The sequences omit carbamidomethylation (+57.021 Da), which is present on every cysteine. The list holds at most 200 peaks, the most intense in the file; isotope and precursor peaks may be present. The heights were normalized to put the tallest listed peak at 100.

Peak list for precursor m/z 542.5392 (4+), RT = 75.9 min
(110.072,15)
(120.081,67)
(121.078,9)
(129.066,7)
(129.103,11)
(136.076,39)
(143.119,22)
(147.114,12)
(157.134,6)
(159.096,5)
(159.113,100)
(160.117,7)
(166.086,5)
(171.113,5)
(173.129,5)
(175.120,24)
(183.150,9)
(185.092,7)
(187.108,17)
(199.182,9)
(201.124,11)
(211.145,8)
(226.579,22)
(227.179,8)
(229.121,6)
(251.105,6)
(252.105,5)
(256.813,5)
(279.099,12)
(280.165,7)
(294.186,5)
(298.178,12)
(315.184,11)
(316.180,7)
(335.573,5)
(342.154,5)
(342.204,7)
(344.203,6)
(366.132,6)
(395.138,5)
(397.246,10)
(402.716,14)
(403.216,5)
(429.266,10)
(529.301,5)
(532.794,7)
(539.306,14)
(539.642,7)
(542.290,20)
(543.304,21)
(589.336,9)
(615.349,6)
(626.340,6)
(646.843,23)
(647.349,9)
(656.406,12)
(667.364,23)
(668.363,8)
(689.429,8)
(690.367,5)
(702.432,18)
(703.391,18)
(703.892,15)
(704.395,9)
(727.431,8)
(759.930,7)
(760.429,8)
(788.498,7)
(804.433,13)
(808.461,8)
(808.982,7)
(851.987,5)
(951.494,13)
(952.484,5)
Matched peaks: 110.072 Imm-H, 120.081 Imm-F, 129.066 int. GA, 136.076 Imm-Y, 159.113 a2, 160.117 a2 iso1, 175.120 y1, 183.150 int. PL-CO, 185.092 int. SP, 187.108 b2, 201.124 int. LD-CO, 211.145 int. PL, 229.121 int. LD, 251.105 int. YD-CO, 279.099 int. YD, 280.165 int. SPL-H2O, 298.178 int. SPL, 342.204 int. LLD, 366.132 int. YDS, 402.716 y7++, 403.216 y7++ iso1, 532.794 y9++, 539.306 y4, 589.336 y10++, 646.843 y11++, 647.349 y11++ iso1, 667.364 y6, 668.363 y6 iso1, 703.391 y12++, 703.892 y12++ iso1, 704.395 y12++ iso2, 759.930 y13++, 760.429 y13++ iso1, 804.433 y7, 808.461 y14++, 851.987 y15++, 951.494 y8
Peptide call: SVYDSPLLDLLFHGAQVHR
Estimated probability: 0.99
Mass error: +2.5 ppm
Matched intensity: 64%
Backbone bonds with an ion: 13 of 18
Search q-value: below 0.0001
Precursor neutral mass: 2166.128 Da
Order taken from the database: S1-V2, Y3-D4, G14-A15, Q16-H18

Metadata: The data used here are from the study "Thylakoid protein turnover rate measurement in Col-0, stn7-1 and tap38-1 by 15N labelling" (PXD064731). Source species: Arabidopsis thaliana. Experimental condition: strain: Col-0; genotype: wild type; treatment: 15N metabolic labelling. The peptides result from digestion with trypsin. Note that the data were acquired on Orbitrap Exploris 240 with HCD fragmentation.